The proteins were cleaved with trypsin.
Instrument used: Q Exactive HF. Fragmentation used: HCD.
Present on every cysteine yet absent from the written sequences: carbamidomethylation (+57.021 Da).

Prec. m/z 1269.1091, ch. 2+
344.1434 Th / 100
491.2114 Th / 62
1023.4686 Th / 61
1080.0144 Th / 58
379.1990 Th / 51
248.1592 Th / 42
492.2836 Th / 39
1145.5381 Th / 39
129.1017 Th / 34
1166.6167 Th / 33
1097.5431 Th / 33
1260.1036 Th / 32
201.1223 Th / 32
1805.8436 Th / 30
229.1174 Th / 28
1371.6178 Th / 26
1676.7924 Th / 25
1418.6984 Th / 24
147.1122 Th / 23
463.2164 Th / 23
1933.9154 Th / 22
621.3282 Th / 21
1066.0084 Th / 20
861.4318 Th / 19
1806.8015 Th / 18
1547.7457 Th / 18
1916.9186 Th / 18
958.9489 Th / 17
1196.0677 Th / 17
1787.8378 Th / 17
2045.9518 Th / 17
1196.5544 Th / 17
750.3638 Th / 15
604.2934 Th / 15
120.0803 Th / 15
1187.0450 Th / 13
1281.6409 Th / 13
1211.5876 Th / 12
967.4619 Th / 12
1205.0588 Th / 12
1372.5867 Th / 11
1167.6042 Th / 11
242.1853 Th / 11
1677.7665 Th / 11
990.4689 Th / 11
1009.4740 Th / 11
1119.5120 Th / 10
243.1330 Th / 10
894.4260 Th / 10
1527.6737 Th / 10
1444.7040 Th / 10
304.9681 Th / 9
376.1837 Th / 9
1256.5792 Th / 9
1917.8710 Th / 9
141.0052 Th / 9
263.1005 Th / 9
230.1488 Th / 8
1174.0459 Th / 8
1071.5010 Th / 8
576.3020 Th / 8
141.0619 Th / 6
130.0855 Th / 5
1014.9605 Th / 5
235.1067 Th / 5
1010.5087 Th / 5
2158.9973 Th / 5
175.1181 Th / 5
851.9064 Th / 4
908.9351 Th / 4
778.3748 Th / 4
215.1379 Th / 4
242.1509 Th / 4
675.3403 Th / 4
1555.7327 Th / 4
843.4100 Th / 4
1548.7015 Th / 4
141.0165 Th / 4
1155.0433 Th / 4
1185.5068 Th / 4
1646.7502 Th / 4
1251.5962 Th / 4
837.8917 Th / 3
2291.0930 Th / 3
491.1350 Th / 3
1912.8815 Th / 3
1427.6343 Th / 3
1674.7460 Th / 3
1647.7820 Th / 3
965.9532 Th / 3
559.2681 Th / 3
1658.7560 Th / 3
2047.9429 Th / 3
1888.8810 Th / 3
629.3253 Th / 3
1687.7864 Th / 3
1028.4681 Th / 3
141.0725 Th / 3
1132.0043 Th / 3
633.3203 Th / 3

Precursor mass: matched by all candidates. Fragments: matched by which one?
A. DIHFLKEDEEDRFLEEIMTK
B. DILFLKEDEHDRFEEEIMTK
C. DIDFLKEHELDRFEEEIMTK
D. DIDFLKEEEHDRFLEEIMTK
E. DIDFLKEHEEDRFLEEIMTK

DIDFLKEEEHDRFLEEIMTK, choice D.

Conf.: 0.99
Labelled peaks:
imm. F 120.0803
y1-H2O+ 129.1017
y1-NH3+ 130.0855
y1+ 147.1122
a2+ 201.1223
LE-CO internal 215.1379
b2+ 229.1174
y2-H2O+ 230.1488
DF-CO internal 235.1067
LK internal 242.1853
LE internal 243.1330
y2+ 248.1592
DF internal 263.1005
b3+ 344.1434
IDF internal 376.1837
y3+ 379.1990
a4+ 463.2164
b4+ 491.2114
y4+ 492.2836
a5+ 576.3020
b5+ 604.2934
y5+ 621.3282
y6+ 750.3638
b13++ 837.8917
b7-H2O+ 843.4100
b7+ 861.4318
b14++ 894.4260
b15++ 958.9489
y15++ 967.4619
b8+ 990.4689
y8+ 1010.5087
b16-NH3++ 1014.9605
b16++ 1023.4686
b17-NH3++ 1071.5010
b17++ 1080.0144
y17++ 1097.5431
b9+ 1119.5120
b18++ 1145.5381
y18++ 1155.0433
y9+ 1166.6167
b19-H2O++ 1187.0450
b19++ 1196.0677
y19++ 1211.5876
b10+ 1256.5792
parent-H2O++ 1260.1036
y10+ 1281.6409
b11+ 1371.6178
y11+ 1418.6984
b12+ 1527.6737
y12+ 1547.7457
y13-H2O+ 1658.7560
b13+ 1674.7460
y13+ 1676.7924
b14+ 1787.8378
y14+ 1805.8436
b15+ 1916.9186
y15+ 1933.9154
b16+ 2045.9518
b17+ 2158.9973
y18-H2O+ 2291.0930